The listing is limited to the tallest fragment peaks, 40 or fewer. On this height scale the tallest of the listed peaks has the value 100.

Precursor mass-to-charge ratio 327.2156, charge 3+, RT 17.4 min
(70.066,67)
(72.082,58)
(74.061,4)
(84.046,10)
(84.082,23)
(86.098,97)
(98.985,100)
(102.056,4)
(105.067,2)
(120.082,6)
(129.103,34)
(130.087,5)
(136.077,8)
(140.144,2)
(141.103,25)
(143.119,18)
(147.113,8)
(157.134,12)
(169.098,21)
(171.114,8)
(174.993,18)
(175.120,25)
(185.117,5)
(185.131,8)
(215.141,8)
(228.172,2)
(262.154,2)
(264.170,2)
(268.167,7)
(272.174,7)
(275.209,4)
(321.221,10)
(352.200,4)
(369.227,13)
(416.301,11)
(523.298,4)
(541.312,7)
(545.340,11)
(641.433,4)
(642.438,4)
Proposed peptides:
1. VAPAPAVVKK (near certain)
PTMs: none
Calculated mass: 978.6226 Da
Mass error: +2.4 ppm
Intensity explained: 37%
Measured neutral mass: 978.625 Da
Order not shown by the fragments: V1-A2, P5-V8
Peak annotations:
- 147.11: y1
- 74.06: y1^2
- 275.21: y2
- 641.43: y6
- 321.22: y6^2
- 171.11: b2
- 268.17: b3
- 129.10: y1-18
- 130.09: y1-17
- 143.12: a2
- 70.07: imm(P)
- 72.08: imm(V)
- 84.08: imm(K-17)

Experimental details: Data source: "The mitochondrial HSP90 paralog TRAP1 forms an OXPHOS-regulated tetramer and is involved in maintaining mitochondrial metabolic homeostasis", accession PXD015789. Species of origin: Homo sapiens. Sample conditions: strain: HEK293T; material: mitochondrial lysate pull-down; treatment: bait: TRAP1 wild type. Peptides were produced with trypsin as the protease. The peptide ions were fragmented by HCD; the mass spectrometer was Q Exactive.